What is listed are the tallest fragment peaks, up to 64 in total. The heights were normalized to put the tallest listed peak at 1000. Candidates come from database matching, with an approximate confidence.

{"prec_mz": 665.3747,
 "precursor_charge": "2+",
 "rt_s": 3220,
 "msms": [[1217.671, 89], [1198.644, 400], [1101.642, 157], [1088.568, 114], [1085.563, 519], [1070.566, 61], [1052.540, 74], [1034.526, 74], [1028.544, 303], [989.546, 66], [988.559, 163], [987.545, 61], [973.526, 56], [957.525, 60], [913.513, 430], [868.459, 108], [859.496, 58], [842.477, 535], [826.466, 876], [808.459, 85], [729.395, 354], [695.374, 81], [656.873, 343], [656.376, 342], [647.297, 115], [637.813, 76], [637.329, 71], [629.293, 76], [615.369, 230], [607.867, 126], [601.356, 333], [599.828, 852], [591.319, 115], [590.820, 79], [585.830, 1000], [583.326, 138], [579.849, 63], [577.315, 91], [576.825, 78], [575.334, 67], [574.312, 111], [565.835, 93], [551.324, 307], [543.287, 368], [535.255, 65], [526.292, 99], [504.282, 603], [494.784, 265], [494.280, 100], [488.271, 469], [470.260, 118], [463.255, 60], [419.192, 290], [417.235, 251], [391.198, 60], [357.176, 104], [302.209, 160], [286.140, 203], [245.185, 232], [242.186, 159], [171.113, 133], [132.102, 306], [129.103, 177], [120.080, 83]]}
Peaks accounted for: y1 +L (132.102), y2 +L (245.185), y3 +G (302.209), y4 +D (417.235), y5 +A (488.271), y6 +L (601.356), y8 +PQ (826.466), y9 +F (973.526), y10 +D (1088.568), b2 +IK (242.186), b4 +DF (504.282), b6 +PQ (729.395), b7 +L (842.477), b8 +A (913.513), b9 +D (1028.544), b10 +G (1085.563), b10++ (543.287), b11 +L (1198.644), b11++ (599.828), y5-H2O (470.260), y8-H2O (808.459), y10-H2O (1070.566), b5-H2O (583.326), b11-H2O++ (590.820), b11-NH3++ (591.319), precursor-H2O++ (656.376), internal GL (171.113), internal DGL (286.140), internal LADG (357.176), internal KDF (391.198), imm F (120.080), precursor-H2O++ M+1 (656.873)
Leading candidate: IKDFPQLADGLL
Assignment confidence: 0.99
Modifications: none | Monoisotopic mass: 1328.7340 Da | Precursor error: +0.6 ppm | Explained intensity: 67% | Order not shown by the fragments: I1-K2, P5-Q6

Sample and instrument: Sample conditions: run type: standard. The experiment used HCD for fragmentation. Sample: chemically synthesised peptides.